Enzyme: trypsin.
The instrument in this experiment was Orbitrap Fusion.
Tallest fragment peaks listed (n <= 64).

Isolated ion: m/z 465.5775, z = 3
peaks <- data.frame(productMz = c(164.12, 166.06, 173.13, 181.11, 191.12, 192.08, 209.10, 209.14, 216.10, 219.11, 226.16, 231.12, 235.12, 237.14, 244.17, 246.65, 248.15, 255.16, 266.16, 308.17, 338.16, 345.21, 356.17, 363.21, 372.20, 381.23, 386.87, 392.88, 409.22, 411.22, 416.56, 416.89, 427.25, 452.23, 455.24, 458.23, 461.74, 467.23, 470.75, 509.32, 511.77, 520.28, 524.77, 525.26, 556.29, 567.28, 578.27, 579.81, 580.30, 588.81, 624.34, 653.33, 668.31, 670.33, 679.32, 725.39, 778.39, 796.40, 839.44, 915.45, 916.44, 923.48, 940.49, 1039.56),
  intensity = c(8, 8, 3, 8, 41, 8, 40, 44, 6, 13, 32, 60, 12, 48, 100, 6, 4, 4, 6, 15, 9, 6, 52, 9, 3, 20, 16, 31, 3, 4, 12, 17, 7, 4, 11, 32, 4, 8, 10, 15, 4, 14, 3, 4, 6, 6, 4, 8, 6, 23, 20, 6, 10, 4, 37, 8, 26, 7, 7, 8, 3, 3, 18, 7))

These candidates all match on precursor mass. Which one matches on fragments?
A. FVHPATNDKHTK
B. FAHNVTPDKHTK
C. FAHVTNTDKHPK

Option C: FAHVTNTDKHPK. Tally of matched b and y ions: 1 for A, 7 for B and 18 for C.

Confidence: confident
Fragment matches: 181.11 is AH-CO internal | 191.12 is y3++ | 209.10 is AH internal | 209.14 is HV-CO internal | 216.10 is TN internal | 219.11 is b2 | 226.16 is y2-H2O | 235.12 is HP internal | 237.14 is HV internal | 244.17 is y2 | 246.65 is y4-NH3++ | 255.16 is y4++ | 266.16 is KH internal | 308.17 is AHV internal | 338.16 is b3-H2O | 356.17 is b3 | 363.21 is y3-H2O | 381.23 is y3 | 392.88 is y10+++ | 409.22 is AHVT internal | 411.22 is y7-H2O++ | 416.56 is y11+++ | 416.89 is y11+++ isotope | 427.25 is a4 | 452.23 is HVTN internal | 455.24 is b4 | 461.74 is y8-H2O++ | 470.75 is y8++ | 509.32 is y4 | 511.77 is y9-NH3++ | 520.28 is y9++ | 556.29 is b5 | 567.28 is b10-H2O++ | 579.81 is y10-H2O++ | 580.30 is y10-NH3++ | 588.81 is y10++ | 624.34 is y5 | 670.33 is b6 | 725.39 is y6 | 839.44 is y7 | 940.49 is y8 | 1039.56 is y9